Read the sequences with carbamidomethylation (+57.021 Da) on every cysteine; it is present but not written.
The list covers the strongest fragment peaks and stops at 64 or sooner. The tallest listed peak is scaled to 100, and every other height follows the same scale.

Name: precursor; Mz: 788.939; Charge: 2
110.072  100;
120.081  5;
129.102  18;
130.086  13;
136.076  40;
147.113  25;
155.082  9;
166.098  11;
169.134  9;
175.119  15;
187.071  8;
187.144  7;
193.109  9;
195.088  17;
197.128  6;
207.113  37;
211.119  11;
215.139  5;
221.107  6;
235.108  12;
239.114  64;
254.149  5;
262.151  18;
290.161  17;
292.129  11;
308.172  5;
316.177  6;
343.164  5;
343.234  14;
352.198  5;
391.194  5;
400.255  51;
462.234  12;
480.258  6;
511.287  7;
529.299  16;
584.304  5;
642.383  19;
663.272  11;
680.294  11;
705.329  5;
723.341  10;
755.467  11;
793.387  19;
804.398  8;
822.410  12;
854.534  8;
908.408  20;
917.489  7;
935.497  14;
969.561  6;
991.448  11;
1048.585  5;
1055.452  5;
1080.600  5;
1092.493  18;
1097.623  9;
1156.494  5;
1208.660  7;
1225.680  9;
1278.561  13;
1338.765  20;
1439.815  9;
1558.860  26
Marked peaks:
- y1 +K, 147.113
- y3 +PV, 343.234
- y4 +G, 400.255
- y5 +E, 529.299
- y6 +L, 642.383
- y7 +I, 755.467
- y8 +V, 854.534
- y9 +D, 969.561
- y10 +Q, 1097.623
- y11 +Q, 1225.680
- y12 +L, 1338.765
- y13 +T, 1439.815
- b2 +HT, 239.114
- b3 +L, 352.198
- b4 +Q, 480.258
- b6 +QD, 723.341
- b7 +V, 822.410
- b8 +I, 935.497
- b9 +L, 1048.585
- y1-18, 129.102
- y1-17, 130.086
- y5-18, 511.287
- y10-17, 1080.600
- y11-17, 1208.660
- b2-18, 221.107
- b6-18, 705.329
- b7-18, 804.398
- b8-18, 917.489
- a2, 211.119
- int GP, 155.082
- int PV-28, 169.134
- int EG, 187.071
- int TL-28, 187.144
- int PV, 197.128
- int TL, 215.139
- int GPV, 254.149
- int QDV, 343.164
- immonium H, 110.072
Best match: HTLQQDVILEGPVK [99%]
Stretches of unproven order: P12-V13

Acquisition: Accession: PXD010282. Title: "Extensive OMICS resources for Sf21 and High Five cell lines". Organisms in this study: Spodoptera frugiperda and Trichoplusia ni. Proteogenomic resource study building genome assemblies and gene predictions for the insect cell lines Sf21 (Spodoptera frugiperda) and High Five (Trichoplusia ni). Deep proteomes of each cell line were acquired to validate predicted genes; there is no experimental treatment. Sample conditions: strain: Sf21; material: cells; extract: tryptic peptides, high pH reversed-phase prefractionated; method: MaxQuant Andromeda peak list, HCD FTMS. Proteolysis was carried out with trypsin. These are deconvoluted peaks, so an ion of higher charge, the precursor included, can appear at its 1+ m/z.